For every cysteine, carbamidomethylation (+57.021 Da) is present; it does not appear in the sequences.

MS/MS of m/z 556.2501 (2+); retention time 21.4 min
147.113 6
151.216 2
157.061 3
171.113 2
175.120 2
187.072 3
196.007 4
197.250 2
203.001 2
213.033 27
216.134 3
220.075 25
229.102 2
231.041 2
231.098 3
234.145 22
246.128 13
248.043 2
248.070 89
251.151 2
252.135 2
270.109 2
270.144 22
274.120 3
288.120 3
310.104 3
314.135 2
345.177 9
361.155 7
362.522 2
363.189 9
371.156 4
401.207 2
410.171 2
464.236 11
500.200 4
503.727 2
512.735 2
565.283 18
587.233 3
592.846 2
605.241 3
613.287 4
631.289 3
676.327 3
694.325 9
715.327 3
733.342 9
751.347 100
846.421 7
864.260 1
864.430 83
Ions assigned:
y1 +K 147.113
y2 +S 234.145
y3 +E 363.189
y4 +T 464.236
y5 +T 565.283
y6 +E 694.325
y7 +G 751.347
y8 +L 864.430
y9 2+ +C 512.735
b2 +SC 248.070
b3 +L 361.155
y2-H2O 216.134
y3-H2O 345.177
y7-H2O 733.342
y8-H2O 846.421
y9-H2O 2+ 503.727
a2 220.075
int LG 171.113
int GE 187.072
int ET 231.098
int CL-CO 246.128
int GET-H2O 270.109
int CL 274.120
int GET 288.120
Interpretation: SCLGETTESK, high, 99%
Elemental formula: C43H74N12O20S | Calculated mass: 1110.4863 Da | Precursor mass error: -0.6 ppm | Share of listed intensity explained: 80% | Cleavages seen: 9 of 9 | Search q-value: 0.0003 | Neutral mass: 1110.486 Da | Order not shown by the fragments: none

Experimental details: Organism: Mus musculus. Recorded for this sample: genotype: wild type; material: platelet releasate; treatment: thrombin 0.5 U/ml; time: 5 min; sex: male. Digested with trypsin. For these measurements the instrument was Q Exactive HF and fragmentation was done by HCD.